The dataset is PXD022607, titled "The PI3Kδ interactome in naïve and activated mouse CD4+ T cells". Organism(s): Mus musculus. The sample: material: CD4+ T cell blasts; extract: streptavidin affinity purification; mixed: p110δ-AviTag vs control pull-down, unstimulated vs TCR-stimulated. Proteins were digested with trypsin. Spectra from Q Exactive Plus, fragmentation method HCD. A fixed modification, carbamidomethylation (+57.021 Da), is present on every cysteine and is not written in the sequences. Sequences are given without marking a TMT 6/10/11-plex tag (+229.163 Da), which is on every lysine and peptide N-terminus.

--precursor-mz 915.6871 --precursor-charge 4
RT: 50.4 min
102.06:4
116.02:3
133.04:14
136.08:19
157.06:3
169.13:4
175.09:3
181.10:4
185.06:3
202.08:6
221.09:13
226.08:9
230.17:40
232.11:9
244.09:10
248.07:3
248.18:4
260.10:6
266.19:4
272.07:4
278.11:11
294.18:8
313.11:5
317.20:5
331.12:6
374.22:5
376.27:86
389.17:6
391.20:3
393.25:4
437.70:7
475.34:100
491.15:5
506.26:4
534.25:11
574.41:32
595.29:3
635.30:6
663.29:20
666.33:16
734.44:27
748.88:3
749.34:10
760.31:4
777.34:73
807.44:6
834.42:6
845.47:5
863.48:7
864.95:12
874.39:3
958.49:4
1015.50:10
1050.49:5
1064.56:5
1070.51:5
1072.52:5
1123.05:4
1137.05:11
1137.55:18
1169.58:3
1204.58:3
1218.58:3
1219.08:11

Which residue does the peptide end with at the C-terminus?
Lysine (K)

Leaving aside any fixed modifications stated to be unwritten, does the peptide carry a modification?
The answer is no.

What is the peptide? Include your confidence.
SGCENPPVVSKDWDNEYCSNECVVK
Probability correct: 0.99
Could also be: n/a

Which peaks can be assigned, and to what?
{"376.27": "y1+", "475.34": "y2+", "574.41": "y3+", "734.44": "y4+", "863.48": "y5+", "1064.56": "y7+", "317.20": "b1+", "374.22": "b2+", "534.25": "b3+", "663.29": "b4+", "777.34": "b5+", "874.39": "b6+", "1070.51": "b8+", "1169.58": "b9+", "807.44": "b11++", "864.95": "b12++", "1015.50": "b14++", "1072.52": "b15++", "1137.05": "b16++", "1218.58": "b17++", "845.47": "y5-H2O+", "760.31": "b5-NH3+", "506.26": "a3+", "635.30": "a4+", "202.08": "int(SN)", "226.08": "int(EN-H2O)", "232.11": "int(CV-CO)", "244.09": "int(EN)", "248.07": "int(CS)", "260.10": "int(CV)", "294.18": "int(PPV)", "313.11": "int(SNE-H2O)", "331.12": "int(SNE)", "393.25": "int(PPVV)", "491.15": "int(CSNE)", "102.06": "E immonium", "133.04": "C(cam) immonium", "136.08": "Y immonium", "230.17": "tag ion", "1137.55": "b16++ 13C"}